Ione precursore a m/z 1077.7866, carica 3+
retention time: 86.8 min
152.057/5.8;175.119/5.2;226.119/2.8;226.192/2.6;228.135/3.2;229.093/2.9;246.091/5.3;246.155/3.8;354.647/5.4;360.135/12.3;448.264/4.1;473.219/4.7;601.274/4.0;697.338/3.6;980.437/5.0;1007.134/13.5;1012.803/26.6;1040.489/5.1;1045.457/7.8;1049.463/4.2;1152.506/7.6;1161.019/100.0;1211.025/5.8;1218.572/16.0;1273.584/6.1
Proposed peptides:
1. MNNLQLPQHEAFNDEDEDRLS(ph)EIS(ph)AR (0.60)
Observed mass: 3230.338 Da
Peak annotations: y1 175.119; b2 246.091; y2 246.155; b3 360.135; b4 473.219; b5 601.274; b6-NH3 697.338

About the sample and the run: Organism(s): Homo sapiens. Experimental condition: strain: Nalm-6; material: leukaemia cells isolated from co-culture; health: acute lymphoblastic leukaemia; medium: RPMI 1640 with 10% FBS; extract: phosphopeptides (TiO2 enrichment). Cleavage enzyme: trypsin. Instrument used: Q Exactive.